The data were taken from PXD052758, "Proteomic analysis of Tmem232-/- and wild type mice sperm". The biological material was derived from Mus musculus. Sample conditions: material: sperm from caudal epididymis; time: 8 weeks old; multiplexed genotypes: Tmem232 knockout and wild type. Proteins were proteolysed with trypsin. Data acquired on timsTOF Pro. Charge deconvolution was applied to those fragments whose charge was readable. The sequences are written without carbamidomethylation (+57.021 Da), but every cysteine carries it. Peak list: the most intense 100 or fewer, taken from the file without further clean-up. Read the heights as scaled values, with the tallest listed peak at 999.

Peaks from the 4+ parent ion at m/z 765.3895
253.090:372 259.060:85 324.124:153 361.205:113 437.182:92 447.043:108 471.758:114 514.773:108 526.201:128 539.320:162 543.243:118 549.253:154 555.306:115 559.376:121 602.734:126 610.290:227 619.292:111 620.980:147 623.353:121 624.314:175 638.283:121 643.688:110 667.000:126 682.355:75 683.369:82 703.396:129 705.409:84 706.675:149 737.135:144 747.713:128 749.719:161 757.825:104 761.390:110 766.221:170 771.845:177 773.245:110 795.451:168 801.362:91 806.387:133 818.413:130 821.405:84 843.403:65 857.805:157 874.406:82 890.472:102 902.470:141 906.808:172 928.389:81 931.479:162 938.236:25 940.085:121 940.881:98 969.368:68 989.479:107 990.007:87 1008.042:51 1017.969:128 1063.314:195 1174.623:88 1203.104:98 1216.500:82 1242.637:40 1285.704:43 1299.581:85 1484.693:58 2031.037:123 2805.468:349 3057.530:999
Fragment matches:
- 682.36: y5+
- 795.45: y6+
- 471.76: y7++
- 1285.70: y10+
- 2031.04: y17+
- 253.09: b2+
- 324.12: b3+
- 638.28: b6+
- 801.36: b7+
- 549.25: b15+++
- 610.29: a6+
Possible sequences:
  DHASNIYKVEGGCITKLETFIQEHLR 90%
Theoretical neutral mass: 3057.5342 Da; Error: -1.7 ppm; Backbone bonds with an ion: 10 of 25; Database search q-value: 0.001; Protein match: CD151 antigen (Cd151, O35566); Location: 196-221; Species: Mus musculus